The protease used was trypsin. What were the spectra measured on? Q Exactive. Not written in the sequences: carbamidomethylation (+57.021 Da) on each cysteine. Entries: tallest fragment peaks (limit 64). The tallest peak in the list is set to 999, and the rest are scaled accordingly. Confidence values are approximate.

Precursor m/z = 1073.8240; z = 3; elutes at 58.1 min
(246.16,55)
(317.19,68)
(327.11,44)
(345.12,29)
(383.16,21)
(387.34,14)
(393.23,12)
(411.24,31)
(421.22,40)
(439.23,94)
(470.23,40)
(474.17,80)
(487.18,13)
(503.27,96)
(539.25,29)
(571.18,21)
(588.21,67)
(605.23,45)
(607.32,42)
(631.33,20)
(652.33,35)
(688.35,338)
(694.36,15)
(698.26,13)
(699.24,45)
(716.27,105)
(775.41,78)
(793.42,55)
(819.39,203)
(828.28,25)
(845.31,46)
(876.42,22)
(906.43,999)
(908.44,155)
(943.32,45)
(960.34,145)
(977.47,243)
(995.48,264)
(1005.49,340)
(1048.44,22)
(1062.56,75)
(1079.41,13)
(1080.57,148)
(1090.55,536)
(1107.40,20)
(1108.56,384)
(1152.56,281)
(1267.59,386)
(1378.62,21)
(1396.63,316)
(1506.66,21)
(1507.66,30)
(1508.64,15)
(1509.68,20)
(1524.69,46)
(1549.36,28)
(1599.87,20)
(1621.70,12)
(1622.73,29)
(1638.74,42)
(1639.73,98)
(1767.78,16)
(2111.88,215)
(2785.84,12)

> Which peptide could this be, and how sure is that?
TLSHPASVDSIPSCENQEDFVSMGQWAAR
Confidence in the match: very high, 99%

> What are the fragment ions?
246.16 -> y2, 317.19 -> y3, 503.27 -> y4, 631.33 -> y5, 688.35 -> y6, 819.39 -> y7, 906.43 -> y8, 1005.49 -> y9, 1152.56 -> y10, 1267.59 -> y11, 1396.63 -> y12, 1524.69 -> y13, 1638.74 -> y14, 1767.78 -> y15, 2111.88 -> y18, 439.23 -> b4, 607.32 -> b6, 694.36 -> b7, 793.42 -> b8, 995.48 -> b10, 1108.56 -> b11, 1378.62 -> y12-H2O, 1507.66 -> y13-NH3, 1621.70 -> y14-NH3, 421.22 -> b4-H2O, 775.41 -> b8-H2O, 977.47 -> b10-H2O, 1090.55 -> b11-H2O, 411.24 -> a4, 1080.57 -> a11, 327.11 -> internal PSC-H2O, 345.12 -> internal PSC, 470.23 -> internal PASVD, 474.17 -> internal PSCE, 487.18 -> internal NQED, 588.21 -> internal PSCEN, 716.27 -> internal PSCENQ

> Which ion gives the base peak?
The signal at m/z 906.43 corresponds to y8, namely the last 8 residues (SMGQWAAR), charge 1+.

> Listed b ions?
b4, b6, b7, b8, b10 and b11.

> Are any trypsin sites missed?
Missed cleavages: none.